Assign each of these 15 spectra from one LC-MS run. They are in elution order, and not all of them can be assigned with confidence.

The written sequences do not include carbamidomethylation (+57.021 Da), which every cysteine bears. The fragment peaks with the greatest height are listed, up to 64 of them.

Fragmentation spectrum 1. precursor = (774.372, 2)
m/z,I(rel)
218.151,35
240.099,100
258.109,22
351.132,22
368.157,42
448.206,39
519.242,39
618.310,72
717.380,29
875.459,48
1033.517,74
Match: EQQQSASAVVADDAK at M+1
Conf.: near certain
Other possibilities: none close
Mods: none
Formula: C62H103N19O27
Monoisotopic mass: 1545.7271 Da
Bond coverage: 7 of 14
Neutral mass: 1546.729 Da (M+1 peak)
Peaks accounted for:
y2: 218.151
b2-H2O: 240.099
b2: 258.109
b3-H2O: 368.157
y4: 448.206
y5: 519.242
y6: 618.310
y7: 717.380
y11: 1033.517

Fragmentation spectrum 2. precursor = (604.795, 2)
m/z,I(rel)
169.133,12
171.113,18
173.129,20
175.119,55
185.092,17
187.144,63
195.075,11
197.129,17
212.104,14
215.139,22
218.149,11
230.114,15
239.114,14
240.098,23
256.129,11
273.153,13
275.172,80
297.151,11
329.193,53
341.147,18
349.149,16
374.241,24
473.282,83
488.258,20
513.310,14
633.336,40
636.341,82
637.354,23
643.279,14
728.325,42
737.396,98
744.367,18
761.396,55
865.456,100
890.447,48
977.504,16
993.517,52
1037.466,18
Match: GLM(ox)EQCVVGAK at M+1
Conf.: near certain
Other possibilities: none close
Mods: oxidation on M3
Formula: C49H86N14O17S2
Monoisotopic mass: 1206.5737 Da
Bond coverage: 7 of 10
Neutral mass: 1207.575 Da (M+1 peak)
Peaks accounted for:
b2: 171.113
y2: 218.149
y3: 275.172
y4: 374.241
y6: 633.336
y7-NH3: 744.367
y7: 761.396
y8: 890.447
y9: 1037.466

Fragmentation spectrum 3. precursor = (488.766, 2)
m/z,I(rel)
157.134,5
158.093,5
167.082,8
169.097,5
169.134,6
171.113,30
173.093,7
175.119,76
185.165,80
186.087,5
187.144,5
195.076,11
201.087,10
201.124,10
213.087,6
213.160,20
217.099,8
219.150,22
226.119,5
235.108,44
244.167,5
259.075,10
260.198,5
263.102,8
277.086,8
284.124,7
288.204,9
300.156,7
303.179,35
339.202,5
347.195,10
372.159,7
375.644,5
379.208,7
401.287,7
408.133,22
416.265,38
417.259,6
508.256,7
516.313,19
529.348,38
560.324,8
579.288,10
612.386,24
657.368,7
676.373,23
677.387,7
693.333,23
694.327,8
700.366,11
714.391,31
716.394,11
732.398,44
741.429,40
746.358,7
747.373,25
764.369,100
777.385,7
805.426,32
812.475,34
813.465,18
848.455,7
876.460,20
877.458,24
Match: VAEM(ox)LLQR at M+1
Conf.: very likely
Other possibilities: none close
Mods: oxidation on M4
Formula: C41H74N12O13S
Monoisotopic mass: 974.5219 Da
Bond coverage: 7 of 7
Neutral mass: 975.517 Da (M+1 peak)
Peaks accounted for:
y1-NH3: 158.093
b2: 171.113
y1: 175.119
b3: 300.156
y2: 303.179
y3: 416.265
y4: 529.348
y5-CH4SO: 612.386
y6-CH4SO: 741.429
y6: 805.426
y7: 876.460
y7 M+1: 877.458

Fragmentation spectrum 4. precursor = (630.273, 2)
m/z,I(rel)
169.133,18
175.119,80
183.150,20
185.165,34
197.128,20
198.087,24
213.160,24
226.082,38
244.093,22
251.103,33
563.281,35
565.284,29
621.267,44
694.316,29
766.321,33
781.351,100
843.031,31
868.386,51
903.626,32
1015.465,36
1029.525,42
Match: QDFSSMTSAER at M+1
Conf.: near certain
Other possibilities: none close
Mods: none
Formula: C50H79N15O21S
Monoisotopic mass: 1257.5296 Da
Bond coverage: 6 of 10
Neutral mass: 1258.531 Da (M+1 peak)
Peaks accounted for:
y1: 175.119
b2-H2O: 226.082
b2: 244.093
y5: 563.281
parent-NH3 2+: 621.267
y6: 694.316
y7: 781.351
y8: 868.386
y9: 1015.465

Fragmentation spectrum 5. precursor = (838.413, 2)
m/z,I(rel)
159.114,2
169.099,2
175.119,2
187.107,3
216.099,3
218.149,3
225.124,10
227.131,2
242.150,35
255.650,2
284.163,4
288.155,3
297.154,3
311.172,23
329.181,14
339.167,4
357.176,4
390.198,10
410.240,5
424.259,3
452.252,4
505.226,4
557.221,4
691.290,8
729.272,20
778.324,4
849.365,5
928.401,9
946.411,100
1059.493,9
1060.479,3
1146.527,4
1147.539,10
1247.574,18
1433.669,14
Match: LQSVTSIPASGEDGDAK at M+1
Conf.: near certain
Other possibilities: none close
Mods: none
Formula: C69H115N19O29
Monoisotopic mass: 1673.8108 Da
Bond coverage: 12 of 16
Neutral mass: 1674.811 Da (M+1 peak)
Peaks accounted for:
internal SV-CO: 159.114
internal SV: 187.107
internal QS: 216.099
y2: 218.149
b2-NH3: 225.124
b2: 242.150
internal SVT: 288.155
b3-H2O: 311.172
b3: 329.181
y4: 390.198
b4-H2O: 410.240
y5: 505.226
internal PASGED: 557.221
y7: 691.290
y8: 778.324
y9: 849.365
y10-H2O: 928.401
y10: 946.411
y11: 1059.493
y12: 1146.527
y12 M+1: 1147.539
y13: 1247.574
y15: 1433.669

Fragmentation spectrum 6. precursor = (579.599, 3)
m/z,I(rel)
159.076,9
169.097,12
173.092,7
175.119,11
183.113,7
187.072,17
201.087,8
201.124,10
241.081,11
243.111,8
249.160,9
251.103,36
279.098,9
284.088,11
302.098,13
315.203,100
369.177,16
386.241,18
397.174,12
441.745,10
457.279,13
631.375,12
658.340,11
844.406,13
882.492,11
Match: EGDINQYAEEEAAPAK at M+2
Conf.: likely
Other possibilities: EGDIN(deam)QYAEEEAAPAK at M+1 - long shot
Neutral mass: 1735.775 Da (M+2 peak)
Peaks accounted for for the leading candidate:
a2: 159.076
internal AP: 169.097
internal AE-CO: 173.092
b2: 187.072
internal AE: 201.087
y2-NH3: 201.124
internal NQ: 243.111
b3-H2O: 284.088
b3: 302.098
y3: 315.203
internal EAAP: 369.177
y4: 386.241
b4-H2O: 397.174
y5: 457.279
y8: 844.406

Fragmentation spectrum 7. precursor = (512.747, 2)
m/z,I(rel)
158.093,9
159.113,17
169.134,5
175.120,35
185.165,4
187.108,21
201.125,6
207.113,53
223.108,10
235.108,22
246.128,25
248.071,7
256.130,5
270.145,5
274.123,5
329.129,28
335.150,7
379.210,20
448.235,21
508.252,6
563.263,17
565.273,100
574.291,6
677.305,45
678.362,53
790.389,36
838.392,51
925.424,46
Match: VSCLGEGFR
Conf.: near certain
Other possibilities: none close
Mods: only the fixed ones
Formula: C43H69N13O14S
Monoisotopic mass: 1023.4808 Da
Bond coverage: 7 of 8
Neutral mass: 1023.479 Da
Peaks accounted for:
y1-NH3: 158.093
a2: 159.113
y1: 175.120
b2: 187.108
internal CL-CO: 246.128
internal SC: 248.071
internal CL: 274.123
b3-H2O: 329.129
y3: 379.210
y4: 508.252
y5: 565.273
y6: 678.362
y7: 838.392
y8: 925.424

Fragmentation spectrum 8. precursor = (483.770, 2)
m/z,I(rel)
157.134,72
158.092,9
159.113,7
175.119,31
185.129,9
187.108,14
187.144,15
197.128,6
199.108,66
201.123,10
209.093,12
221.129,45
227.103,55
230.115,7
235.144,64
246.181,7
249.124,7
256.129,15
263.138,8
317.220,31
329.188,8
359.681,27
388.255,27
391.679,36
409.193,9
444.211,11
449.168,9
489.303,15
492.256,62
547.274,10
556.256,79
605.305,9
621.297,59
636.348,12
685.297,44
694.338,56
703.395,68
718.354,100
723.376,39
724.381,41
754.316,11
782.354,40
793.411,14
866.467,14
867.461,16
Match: VYDVTAGIK at M+1
Conf.: near certain
Other possibilities: none close
Mods: none
Formula: C44H72N10O14
Monoisotopic mass: 964.5229 Da
Bond coverage: 5 of 8
Neutral mass: 965.525 Da (M+1 peak)
Peaks accounted for:
a2: 235.144
b2: 263.138
y3: 317.220
y4: 388.255
y5: 489.303
y7: 703.395
y8: 866.467

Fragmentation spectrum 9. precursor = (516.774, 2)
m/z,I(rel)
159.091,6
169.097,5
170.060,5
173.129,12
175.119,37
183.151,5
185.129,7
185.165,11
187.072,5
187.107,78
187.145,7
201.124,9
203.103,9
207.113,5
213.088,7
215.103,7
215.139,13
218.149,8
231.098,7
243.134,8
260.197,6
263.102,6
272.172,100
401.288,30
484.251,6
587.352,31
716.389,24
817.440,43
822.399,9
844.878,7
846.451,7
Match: DVTEADLLR at M+1
Conf.: near certain
Other possibilities: none close
Mods: none
Formula: C43H74N12O17
Monoisotopic mass: 1030.5295 Da
Bond coverage: 5 of 8
Neutral mass: 1031.533 Da (M+1 peak)
Peaks accounted for:
internal VT-CO: 173.129
y1: 175.119
internal AD: 187.072
a2: 187.107
internal VT: 201.124
internal TE-CO: 203.103
internal TE-H2O: 213.088
b2: 215.103
internal TE: 231.098
y3: 401.288
y5: 587.352
y6: 716.389
y7: 817.440

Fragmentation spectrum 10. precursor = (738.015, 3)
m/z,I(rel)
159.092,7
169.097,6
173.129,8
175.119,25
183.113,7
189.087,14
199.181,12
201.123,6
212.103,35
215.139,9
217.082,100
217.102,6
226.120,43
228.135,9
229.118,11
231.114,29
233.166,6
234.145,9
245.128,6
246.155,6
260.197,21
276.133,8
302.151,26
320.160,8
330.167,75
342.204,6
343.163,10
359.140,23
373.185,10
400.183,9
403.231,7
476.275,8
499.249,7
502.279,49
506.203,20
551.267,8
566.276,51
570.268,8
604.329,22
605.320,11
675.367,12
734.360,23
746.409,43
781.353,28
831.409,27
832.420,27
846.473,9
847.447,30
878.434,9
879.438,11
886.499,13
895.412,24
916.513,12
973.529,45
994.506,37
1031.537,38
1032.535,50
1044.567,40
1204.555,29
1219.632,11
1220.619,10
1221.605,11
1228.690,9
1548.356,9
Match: GAFPN(deam)M(ox)FPNPQFLEESEIK
Conf.: toss-up
Other possibilities: GAFPNM(ox)FPN(deam)PQFLEESEIK - long shot; GAFPNM(ox)FPNPQFLEESEIK at M+1 - long shot; GAFPNM(ox)FPNPQ(deam)FLEESEIK - long shot
Neutral mass: 2211.023 Da
Peaks accounted for for the leading candidate:
y2: 260.197
b3: 276.133
b4: 373.185
y4: 476.275
y5: 605.320
y6: 734.360
y7: 847.447
y8: 994.506
y10: 1219.632
Likely co-fragmented peptide: GGLDFLKDDENINSQPFM(ox)R, 3+, precursor 738.02. Ions: y1 175.119, b3 228.135, b4 343.163, y4 566.276, y7 895.412, b11 1204.555

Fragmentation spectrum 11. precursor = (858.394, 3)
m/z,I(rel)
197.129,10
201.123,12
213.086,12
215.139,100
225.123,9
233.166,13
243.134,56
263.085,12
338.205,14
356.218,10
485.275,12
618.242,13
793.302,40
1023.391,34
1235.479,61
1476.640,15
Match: ELLFLDQHTAVAPDTEPTYFDE plus a sodium ion in place of a proton (+21.982 Da), site not determined
Conf.: toss-up
Other possibilities: none close
Neutral mass: 2572.160 Da
Peaks accounted for:
internal PD: 213.086
a2: 215.139
b2-H2O: 225.123
b2: 243.134
b3-H2O: 338.205
b3: 356.218
b4-H2O: 485.275
y6: 793.302
y8: 1023.391
y10: 1235.479

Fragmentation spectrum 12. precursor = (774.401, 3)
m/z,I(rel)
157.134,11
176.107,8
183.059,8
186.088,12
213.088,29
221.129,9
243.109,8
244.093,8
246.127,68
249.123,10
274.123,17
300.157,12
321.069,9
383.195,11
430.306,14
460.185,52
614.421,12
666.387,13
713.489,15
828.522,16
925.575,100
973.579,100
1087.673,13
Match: FTDGGEGTFGANAGLPDVALGLLK at M+1
Conf.: very likely
Other possibilities: none close
Mods: none
Formula: C104H162N26O34
Monoisotopic mass: 2319.1747 Da
Bond coverage: 6 of 23
Neutral mass: 2320.181 Da (M+1 peak)
Peaks accounted for:
internal AN: 186.088
internal PD: 213.088
a2: 221.129
internal GAN: 243.109
internal GGE: 244.093
b2: 249.123
internal GLPD: 383.195
y4: 430.306
b5-H2O: 460.185
y6: 614.421
y7: 713.489
y8: 828.522
y9: 925.575

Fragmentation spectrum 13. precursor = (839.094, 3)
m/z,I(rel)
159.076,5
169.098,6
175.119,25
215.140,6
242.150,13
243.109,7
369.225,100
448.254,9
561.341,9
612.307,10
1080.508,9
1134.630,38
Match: SAEYSATAIQNMLPAILQAGDPPR at M+1
Conf.: toss-up
Other possibilities: none close
Neutral mass: 2514.260 Da (M+1 peak)
Peaks accounted for:
b2: 159.076
internal PA: 169.098
y1: 175.119
internal IQ: 242.150
internal QN: 243.109
y3: 369.225
y6: 612.307
y11: 1134.630

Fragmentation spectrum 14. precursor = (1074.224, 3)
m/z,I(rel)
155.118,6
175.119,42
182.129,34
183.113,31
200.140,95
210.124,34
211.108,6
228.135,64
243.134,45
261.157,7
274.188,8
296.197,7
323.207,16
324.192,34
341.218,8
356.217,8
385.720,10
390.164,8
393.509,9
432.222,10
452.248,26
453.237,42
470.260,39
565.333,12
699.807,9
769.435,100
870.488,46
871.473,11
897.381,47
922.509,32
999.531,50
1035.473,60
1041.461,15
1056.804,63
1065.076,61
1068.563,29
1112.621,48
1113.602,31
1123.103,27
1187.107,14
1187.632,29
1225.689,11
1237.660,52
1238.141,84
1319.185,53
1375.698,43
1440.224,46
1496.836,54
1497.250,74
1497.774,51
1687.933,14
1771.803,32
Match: QVIELYTEDGLDRPFFAIIETPGAGNVVR at M+1
Conf.: near certain
Other possibilities: none close
Mods: none
Formula: C146H227N37O45
Monoisotopic mass: 3218.6612 Da
Bond coverage: 16 of 28
Neutral mass: 3219.650 Da (M+1 peak)
Peaks accounted for:
y1: 175.119
a2: 200.140
b2-H2O: 210.124
b2-NH3: 211.108
b2: 228.135
internal IE: 243.134
y2: 274.188
b3-H2O: 323.207
b3-NH3: 324.192
b3: 341.218
internal IEL: 356.217
b4-H2O: 452.248
b4-NH3: 453.237
b4: 470.260
b5-H2O: 565.333
y8: 769.435
y9: 870.488
y17 2+: 922.509
y10: 999.531
y20 2+: 1065.076
y11: 1112.621
y21-H2O 2+: 1113.602
y22 2+: 1187.107
y12: 1225.689
y23 2+: 1237.660
y24 2+: 1319.185
y25 2+: 1375.698
y26 2+: 1440.224
y16: 1687.933

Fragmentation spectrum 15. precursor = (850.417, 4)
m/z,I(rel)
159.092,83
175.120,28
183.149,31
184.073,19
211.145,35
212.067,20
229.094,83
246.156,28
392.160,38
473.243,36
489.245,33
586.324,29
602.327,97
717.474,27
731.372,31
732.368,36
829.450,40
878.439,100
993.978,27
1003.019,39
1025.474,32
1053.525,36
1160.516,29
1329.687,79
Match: NNYWELWGLPLFDIKDPATVM(ox)FELNEAR at M+1
Conf.: very likely
Other possibilities: none close
Mods: oxidation on M21
Formula: C158H229N37O45S
Monoisotopic mass: 3396.6489 Da
Bond coverage: 9 of 27
Neutral mass: 3397.639 Da (M+1 peak)
Peaks accounted for:
Imm-W: 159.092
y1: 175.120
internal LP-CO: 183.149
internal LP: 211.145
b2-NH3: 212.067
b2: 229.094
y2: 246.156
b3: 392.160
internal PLFD: 473.243
y4: 489.245
internal PLFDI: 586.324
y5: 602.327
y6: 731.372
y7: 878.439
y8: 1025.474
y12-CH4SO: 1329.687

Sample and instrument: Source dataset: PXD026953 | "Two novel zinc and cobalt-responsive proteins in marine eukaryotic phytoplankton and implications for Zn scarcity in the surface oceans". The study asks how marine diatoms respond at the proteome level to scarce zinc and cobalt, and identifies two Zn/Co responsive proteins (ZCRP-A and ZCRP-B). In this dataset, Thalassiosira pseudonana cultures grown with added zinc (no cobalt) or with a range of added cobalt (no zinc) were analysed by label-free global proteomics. Recorded for this sample: organism: Thalassiosira pseudonana; strain: CCMP1335; material: whole cells; treatment: cobalt added (no zinc); time: log phase; medium: EDTA-buffered trace metal seawater medium. Protease: trypsin. The instrument in this experiment was Q Exactive.